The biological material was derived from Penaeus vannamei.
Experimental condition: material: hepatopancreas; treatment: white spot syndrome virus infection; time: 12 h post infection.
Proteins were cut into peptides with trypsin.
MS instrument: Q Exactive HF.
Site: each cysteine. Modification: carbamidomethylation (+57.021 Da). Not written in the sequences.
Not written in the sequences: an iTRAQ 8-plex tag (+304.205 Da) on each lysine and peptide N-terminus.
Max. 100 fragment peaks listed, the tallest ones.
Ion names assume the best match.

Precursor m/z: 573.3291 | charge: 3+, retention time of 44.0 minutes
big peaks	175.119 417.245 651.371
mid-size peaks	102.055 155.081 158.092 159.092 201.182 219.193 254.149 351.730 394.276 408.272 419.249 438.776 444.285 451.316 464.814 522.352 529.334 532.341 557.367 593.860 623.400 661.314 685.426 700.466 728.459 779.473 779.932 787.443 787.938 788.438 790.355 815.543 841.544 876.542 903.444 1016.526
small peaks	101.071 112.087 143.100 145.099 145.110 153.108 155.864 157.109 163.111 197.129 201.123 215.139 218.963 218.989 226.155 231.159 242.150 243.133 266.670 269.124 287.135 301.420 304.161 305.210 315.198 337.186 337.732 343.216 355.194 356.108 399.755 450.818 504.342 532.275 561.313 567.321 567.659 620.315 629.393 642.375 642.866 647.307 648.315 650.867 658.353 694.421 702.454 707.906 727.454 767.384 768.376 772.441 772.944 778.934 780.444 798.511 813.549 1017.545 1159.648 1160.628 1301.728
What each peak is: 175.119 [y1]; 304.161 [y2]; 417.245 [y3]; 532.275 [y4]; 661.314 [y5]; 790.355 [y6]; 903.444 [y7]; 1016.526 [y8]; 231.159 [b1^2+]; 702.454 [b3]; 351.730 [b3^2+]; 815.543 [b4]; 408.272 [b4^2+]; 464.814 [b5^2+]; 529.334 [b6^2+]; 593.860 [b7^2+]; 1301.728 [b8]; 651.371 [b8^2+]; 707.906 [b9^2+]; 772.441 [b10^2+]; 157.109 [y1-18]; 158.092 [y1-17]; 287.135 [y2-17]; 557.367 [b2-17]; 685.426 [b3-17]; 343.216 [b3-17^2+]; 798.511 [b4-17]; 399.755 [b4-17^2+]; 642.375 [b8-18^2+]; 642.866 [b8-17^2+]; 567.321 [precursor-18^3+]; 567.659 [precursor-17^3+]; 215.139 [internal-LE-28]; 242.150 [internal-IQ]; 243.133 [internal-LE]; 101.071 [immonium Q]; 102.055 [immonium E]; 112.087 [immonium R-17]; 305.210 [tag ion]
Ranked matches: {"RIQLLEEDLER": 0.99}
Modifications: only the fixed ones
Mass error: -1.3 ppm
Backbone bonds with an ion: 9 of 10
Probable second peptide in the scan: NLPVIPGVTAK [z=3] - 451.316 [y1]; 522.352 [y2]; 532.341 [b2]; 623.400 [y3]; 629.393 [b3]; 728.459 [b4]; 841.544 [b5]; 876.542 [y6]